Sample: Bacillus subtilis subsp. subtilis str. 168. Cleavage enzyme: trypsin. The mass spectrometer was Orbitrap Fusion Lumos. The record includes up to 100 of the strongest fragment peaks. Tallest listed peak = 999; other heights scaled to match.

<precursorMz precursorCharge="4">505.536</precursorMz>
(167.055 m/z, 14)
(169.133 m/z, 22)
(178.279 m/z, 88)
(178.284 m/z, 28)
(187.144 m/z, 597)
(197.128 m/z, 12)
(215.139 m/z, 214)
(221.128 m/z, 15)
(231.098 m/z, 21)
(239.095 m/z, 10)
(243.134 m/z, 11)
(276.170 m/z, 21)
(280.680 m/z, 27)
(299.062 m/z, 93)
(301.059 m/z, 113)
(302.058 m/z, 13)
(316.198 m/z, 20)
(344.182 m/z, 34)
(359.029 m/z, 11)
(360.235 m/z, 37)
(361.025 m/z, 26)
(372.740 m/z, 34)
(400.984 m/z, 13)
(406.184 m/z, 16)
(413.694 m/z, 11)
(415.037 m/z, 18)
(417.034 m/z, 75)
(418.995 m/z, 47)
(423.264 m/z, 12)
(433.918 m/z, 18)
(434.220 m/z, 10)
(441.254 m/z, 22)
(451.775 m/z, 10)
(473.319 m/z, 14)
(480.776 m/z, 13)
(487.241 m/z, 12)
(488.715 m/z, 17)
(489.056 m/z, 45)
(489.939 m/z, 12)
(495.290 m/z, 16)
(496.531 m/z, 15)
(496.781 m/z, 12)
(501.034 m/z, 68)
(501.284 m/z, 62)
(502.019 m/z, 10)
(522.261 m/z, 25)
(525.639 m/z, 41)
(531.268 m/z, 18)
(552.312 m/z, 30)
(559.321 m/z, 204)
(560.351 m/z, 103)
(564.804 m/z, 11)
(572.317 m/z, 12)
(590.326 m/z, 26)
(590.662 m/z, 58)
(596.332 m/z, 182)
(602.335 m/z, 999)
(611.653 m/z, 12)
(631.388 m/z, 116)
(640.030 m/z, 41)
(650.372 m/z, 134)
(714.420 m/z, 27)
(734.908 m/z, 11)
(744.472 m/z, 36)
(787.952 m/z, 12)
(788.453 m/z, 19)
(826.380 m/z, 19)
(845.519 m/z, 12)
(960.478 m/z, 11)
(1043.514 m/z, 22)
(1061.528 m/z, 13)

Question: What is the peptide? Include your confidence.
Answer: TLETFKPVNSGTLASLGRK, 0.99

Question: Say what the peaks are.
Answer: 187.144 = a2 | 197.128 = b2-H2O | 215.139 = b2 | 231.098 = int. ET | 243.134 = int. LE | 276.170 = int. FK | 280.680 = y5 2+ | 316.198 = y6 2+ | 344.182 = b3 | 360.235 = y3 | 372.740 = y7 2+ | 423.264 = y8 2+ | 433.918 = y13 3+ | 451.775 = y9 2+ | 473.319 = y4 | 495.290 = y10 2+ | 501.034 = precursor-H2O 4+ | 501.284 = precursor-NH3 4+ | 525.639 = y15 3+ | 552.312 = y11 2+ | 559.321 = y16 3+ | 560.351 = y5 | 602.335 = y17 3+ | 631.388 = y6 | 640.030 = y18 3+ | 650.372 = y13 2+ | 714.420 = y14 2+ | 744.472 = y7 | 787.952 = y15 2+ | 788.453 = y15 2+ isotope | 845.519 = y8

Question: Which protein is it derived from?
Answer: NADH dehydrogenase-like protein YjlD (yjlD, P80861), residues 333 to 351.

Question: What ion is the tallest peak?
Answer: That's y17 3+ at m/z 602.335, in other words the last 17 residues (ETFKPVNSGTLASLGRK), charge 3+.

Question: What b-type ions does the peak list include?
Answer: b2 and b3.